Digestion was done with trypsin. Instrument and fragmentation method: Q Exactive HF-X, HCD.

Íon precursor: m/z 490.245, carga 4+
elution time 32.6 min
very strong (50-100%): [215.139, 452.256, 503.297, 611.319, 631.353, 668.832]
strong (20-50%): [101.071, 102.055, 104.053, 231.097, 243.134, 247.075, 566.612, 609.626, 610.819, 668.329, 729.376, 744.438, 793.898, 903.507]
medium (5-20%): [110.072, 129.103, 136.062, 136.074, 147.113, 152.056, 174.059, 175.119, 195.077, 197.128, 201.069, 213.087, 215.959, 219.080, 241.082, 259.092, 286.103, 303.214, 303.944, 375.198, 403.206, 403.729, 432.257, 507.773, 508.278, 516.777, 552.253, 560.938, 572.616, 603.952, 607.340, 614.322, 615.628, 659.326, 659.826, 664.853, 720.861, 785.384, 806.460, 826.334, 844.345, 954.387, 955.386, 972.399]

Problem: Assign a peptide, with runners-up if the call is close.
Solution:
1. LEEEEDRGQQLQAERK - firm

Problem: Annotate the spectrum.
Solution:
immonium Q 101.07
immonium E 102.06
y1-H2O 129.10
y1 147.11
a2 215.14
b2 243.13
y2 303.21
y3 432.26
y4 503.30
y14+++ 572.62
y10++ 607.34
y5-NH3 614.32
y15+++ 615.63
y5 631.35
y11++ 664.85
y12-NH3++ 720.86
y12++ 729.38
y6 744.44
y13-NH3++ 785.38
y13++ 793.90